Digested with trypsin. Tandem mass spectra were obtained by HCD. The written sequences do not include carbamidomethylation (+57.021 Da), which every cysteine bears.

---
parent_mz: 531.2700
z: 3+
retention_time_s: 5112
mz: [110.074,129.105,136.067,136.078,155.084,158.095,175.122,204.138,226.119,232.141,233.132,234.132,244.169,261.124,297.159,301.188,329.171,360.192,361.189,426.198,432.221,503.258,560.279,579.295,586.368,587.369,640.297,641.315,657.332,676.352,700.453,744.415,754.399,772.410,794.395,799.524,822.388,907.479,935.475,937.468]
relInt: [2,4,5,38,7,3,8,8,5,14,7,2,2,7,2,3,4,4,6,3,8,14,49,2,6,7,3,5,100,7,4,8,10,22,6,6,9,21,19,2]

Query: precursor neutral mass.
M = (m/z − 1.00728) × 3 = 1590.788 Da.

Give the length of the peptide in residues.
Peptide length = 15 residues.

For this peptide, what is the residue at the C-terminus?
Arginine, written R.

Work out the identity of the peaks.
[(232.141, "y2 +GR"), (432.221, "y4 +AE"), (503.258, "y5 +A"), (560.279, "y6 +G"), (657.332, "y7 +P"), (329.171, "y7++"), (772.410, "b7"), (935.475, "b8 +Y"), (158.095, "y1-NH3"), (754.399, "b7-H2O"), (744.415, "a7"), (907.479, "a8"), (226.119, "internal PGA"), (261.124, "internal YP"), (426.198, "internal PGAAE"), (136.078, "immonium Y")]

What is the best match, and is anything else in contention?
LPFRGNSYPGAAEGR
Match probability: 99%
Alternatives: n/a

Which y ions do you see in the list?
y2, y4, y5, y6 and y7.

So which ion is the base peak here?
The peak at m/z 657.332 comes from y7, that is, the last 7 residues (PGAAEGR), charge 1+.

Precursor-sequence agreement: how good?
Taking 531.2707 as the calculated m/z, the error equals -1.3 ppm.